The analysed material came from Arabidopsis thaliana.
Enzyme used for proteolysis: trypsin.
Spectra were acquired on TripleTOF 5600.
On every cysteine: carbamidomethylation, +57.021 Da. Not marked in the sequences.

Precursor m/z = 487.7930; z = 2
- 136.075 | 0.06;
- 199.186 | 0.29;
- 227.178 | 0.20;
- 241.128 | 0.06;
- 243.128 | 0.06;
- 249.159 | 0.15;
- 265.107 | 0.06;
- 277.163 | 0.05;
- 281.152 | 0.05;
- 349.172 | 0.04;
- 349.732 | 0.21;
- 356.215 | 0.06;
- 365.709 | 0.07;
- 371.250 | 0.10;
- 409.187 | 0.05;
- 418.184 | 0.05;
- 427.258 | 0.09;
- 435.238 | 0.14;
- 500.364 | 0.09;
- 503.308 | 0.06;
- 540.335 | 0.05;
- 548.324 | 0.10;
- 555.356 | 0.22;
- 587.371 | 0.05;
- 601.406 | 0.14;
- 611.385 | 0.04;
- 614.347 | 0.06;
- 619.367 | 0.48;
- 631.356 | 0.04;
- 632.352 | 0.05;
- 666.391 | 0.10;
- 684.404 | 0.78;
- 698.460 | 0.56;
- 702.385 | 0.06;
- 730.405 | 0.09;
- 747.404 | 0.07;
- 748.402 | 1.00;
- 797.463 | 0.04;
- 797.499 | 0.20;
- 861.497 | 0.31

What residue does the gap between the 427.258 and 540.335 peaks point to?
The spacing comes out at 113.077. That corresponds to leucine or isoleucine (L/I), residue mass 113.084.

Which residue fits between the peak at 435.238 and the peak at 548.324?
The gap equals 113.086 and corresponds to leucine or isoleucine (L/I), which has a residue mass of 113.084.

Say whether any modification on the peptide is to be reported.
Yes. On the peptide: oxidation on M7.

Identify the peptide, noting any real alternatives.
ILEALLM[+15.9949]R (secure, 99%)

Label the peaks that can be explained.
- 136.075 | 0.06 none;
- 199.186 | 0.29 none;
- 227.178 | 0.20 b2;
- 241.128 | 0.06 none;
- 243.128 | 0.06 none;
- 249.159 | 0.15 none;
- 265.107 | 0.06 none;
- 277.163 | 0.05 none;
- 281.152 | 0.05 none;
- 349.172 | 0.04 none;
- 349.732 | 0.21 none;
- 356.215 | 0.06 b3;
- 365.709 | 0.07 none;
- 371.250 | 0.10 none;
- 409.187 | 0.05 none;
- 418.184 | 0.05 none;
- 427.258 | 0.09 b4;
- 435.238 | 0.14 y3;
- 500.364 | 0.09 none;
- 503.308 | 0.06 none;
- 540.335 | 0.05 b5;
- 548.324 | 0.10 y4;
- 555.356 | 0.22 none;
- 587.371 | 0.05 none;
- 601.406 | 0.14 none;
- 611.385 | 0.04 none;
- 614.347 | 0.06 none;
- 619.367 | 0.48 y5;
- 631.356 | 0.04 none;
- 632.352 | 0.05 none;
- 666.391 | 0.10 none;
- 684.404 | 0.78 y6-CH4SO;
- 698.460 | 0.56 none;
- 702.385 | 0.06 none;
- 730.405 | 0.09 y6-H2O;
- 747.404 | 0.07 none;
- 748.402 | 1.00 y6;
- 797.463 | 0.04 none;
- 797.499 | 0.20 none;
- 861.497 | 0.31 y7

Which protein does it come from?
Large ribosomal subunit protein mL102 (rPPR5) (At2g37230, Q9ZUU3), residues 621 to 628 (shared; other genes: 2).

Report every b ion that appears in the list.
b2, b3, b4 and b5.

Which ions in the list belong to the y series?
y3, y4, y5, y6 and y7.